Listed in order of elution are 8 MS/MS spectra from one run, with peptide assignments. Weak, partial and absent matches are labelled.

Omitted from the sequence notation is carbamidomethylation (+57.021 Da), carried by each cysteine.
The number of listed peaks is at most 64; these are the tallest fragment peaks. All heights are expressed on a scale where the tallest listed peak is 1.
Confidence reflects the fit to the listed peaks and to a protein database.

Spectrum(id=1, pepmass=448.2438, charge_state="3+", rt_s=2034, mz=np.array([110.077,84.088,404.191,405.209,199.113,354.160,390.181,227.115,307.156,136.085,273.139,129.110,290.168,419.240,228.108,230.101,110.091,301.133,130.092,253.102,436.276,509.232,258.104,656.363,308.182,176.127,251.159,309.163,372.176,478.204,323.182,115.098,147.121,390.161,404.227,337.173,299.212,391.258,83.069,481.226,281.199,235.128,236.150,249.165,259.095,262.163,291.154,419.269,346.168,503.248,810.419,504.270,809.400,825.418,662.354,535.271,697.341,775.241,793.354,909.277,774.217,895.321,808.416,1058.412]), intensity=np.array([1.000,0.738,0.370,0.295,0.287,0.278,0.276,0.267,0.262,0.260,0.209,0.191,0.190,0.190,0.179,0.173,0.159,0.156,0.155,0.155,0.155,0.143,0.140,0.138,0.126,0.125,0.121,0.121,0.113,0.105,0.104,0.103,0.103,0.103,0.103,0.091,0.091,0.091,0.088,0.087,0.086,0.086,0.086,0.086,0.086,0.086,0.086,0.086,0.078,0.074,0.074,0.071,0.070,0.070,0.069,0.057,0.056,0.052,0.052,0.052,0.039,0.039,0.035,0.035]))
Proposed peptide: no reliable match
Precursor neutral mass: 1341.710 Da

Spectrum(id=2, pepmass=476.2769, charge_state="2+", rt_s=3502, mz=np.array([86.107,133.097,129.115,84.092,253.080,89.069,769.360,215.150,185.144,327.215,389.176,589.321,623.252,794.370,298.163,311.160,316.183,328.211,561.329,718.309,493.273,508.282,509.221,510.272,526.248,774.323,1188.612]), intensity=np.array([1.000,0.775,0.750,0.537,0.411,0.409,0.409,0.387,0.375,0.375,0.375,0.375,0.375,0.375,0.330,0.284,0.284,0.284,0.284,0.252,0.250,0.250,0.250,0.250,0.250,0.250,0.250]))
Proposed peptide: unknown
Precursor neutral mass: 950.539 Da

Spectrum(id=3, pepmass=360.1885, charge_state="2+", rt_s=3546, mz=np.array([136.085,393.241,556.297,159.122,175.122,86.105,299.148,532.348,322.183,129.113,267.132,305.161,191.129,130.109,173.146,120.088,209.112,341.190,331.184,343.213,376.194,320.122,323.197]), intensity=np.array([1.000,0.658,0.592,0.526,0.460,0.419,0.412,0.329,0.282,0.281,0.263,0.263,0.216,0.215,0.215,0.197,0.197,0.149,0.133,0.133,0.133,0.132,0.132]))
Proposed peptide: unassigned
Precursor neutral mass: 718.362 Da

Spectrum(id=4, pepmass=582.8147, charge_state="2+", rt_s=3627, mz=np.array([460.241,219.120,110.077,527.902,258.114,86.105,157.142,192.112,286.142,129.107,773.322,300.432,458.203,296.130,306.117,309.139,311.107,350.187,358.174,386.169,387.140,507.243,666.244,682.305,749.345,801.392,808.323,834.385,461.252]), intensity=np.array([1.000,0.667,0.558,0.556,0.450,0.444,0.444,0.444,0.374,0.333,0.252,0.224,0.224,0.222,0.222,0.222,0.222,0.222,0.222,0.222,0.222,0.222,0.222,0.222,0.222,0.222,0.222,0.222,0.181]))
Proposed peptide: no reliable match
Precursor neutral mass: 1163.615 Da

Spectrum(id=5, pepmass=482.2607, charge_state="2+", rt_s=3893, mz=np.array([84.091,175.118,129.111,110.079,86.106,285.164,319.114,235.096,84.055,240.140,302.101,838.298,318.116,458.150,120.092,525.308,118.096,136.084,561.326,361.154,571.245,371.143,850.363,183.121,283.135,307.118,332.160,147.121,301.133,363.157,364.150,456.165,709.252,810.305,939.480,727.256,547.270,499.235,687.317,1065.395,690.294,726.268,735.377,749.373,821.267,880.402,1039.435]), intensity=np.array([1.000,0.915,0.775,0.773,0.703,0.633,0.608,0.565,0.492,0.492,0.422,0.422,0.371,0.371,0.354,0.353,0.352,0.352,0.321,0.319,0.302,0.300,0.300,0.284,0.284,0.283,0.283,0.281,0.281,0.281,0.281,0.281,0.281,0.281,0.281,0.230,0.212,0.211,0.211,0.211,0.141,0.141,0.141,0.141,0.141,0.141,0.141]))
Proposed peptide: unknown
Precursor neutral mass: 962.507 Da

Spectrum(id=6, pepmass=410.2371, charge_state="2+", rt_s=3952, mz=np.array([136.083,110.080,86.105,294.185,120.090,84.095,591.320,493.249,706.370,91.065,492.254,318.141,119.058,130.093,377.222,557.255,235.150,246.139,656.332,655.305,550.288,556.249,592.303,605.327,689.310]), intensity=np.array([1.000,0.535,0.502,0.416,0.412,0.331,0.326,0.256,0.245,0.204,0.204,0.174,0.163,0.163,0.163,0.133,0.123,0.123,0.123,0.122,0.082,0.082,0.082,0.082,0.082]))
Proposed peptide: none found
Precursor neutral mass: 818.460 Da

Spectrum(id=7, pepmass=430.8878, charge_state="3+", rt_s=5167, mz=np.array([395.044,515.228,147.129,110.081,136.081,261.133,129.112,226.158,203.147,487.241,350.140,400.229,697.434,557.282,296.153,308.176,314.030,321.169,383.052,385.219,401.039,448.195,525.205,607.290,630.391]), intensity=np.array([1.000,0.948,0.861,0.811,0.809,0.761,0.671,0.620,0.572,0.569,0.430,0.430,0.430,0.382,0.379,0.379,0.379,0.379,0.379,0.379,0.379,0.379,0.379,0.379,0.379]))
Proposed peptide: no peptide assigned
Precursor neutral mass: 1289.642 Da

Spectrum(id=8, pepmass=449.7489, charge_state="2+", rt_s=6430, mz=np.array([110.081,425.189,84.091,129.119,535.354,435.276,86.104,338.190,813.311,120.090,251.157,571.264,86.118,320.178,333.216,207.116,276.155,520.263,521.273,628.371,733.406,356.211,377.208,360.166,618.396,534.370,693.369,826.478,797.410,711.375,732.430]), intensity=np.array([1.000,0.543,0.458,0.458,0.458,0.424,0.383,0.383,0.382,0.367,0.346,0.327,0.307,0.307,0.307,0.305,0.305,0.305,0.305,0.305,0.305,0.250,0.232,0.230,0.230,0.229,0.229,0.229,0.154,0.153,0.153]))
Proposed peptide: unknown
Precursor neutral mass: 897.483 Da

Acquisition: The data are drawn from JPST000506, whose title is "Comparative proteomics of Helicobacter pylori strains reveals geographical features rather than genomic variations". Cleavage enzyme: trypsin.